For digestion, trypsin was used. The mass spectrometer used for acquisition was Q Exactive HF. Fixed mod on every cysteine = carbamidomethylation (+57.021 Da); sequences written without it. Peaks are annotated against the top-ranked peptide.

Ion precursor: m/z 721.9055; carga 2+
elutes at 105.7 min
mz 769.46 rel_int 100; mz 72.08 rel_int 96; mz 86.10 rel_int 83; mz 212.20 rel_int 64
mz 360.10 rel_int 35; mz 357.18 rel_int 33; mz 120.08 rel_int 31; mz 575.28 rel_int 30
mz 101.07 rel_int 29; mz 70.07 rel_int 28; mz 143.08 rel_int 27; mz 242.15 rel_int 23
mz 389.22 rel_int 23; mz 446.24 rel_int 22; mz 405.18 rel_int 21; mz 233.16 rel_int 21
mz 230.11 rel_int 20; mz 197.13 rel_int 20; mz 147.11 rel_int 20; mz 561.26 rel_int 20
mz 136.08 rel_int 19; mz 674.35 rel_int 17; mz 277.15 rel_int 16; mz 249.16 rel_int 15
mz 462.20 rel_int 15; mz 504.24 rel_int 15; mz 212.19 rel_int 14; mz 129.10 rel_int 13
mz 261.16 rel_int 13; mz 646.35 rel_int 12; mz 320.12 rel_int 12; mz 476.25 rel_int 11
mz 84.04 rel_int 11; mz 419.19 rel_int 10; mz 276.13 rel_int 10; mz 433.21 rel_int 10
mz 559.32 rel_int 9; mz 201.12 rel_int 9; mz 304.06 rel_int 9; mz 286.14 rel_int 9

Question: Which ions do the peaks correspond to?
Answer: y1 147.11 | y4 446.24 | y5 559.32 | y7 769.46 | b2 143.08 | b3 242.15 | b4 357.18 | b5 504.24 | b6 561.26 | b7 674.35 | y1-H2O 129.10 | y2-NH3 201.12 | a5 476.25 | a7 646.35 | internal AVD 286.14 | internal DFG 320.12 | internal VDFG 419.19 | internal AVDF 433.21 | P immonium 70.07 | V immonium 72.08 | L/I immonium 86.10 | F immonium 120.08

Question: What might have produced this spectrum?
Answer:
  AAVDFGIPLINNAK	99%

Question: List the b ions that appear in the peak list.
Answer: b2, b3, b4, b5, b6 and b7.

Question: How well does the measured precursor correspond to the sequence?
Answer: Theoretical m/z 721.9037; mass error +2.4 ppm.

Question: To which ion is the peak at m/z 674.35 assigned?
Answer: At m/z 674.35 the ion is b7, which denotes the first 7 residues (AAVDFGI), charge 1+.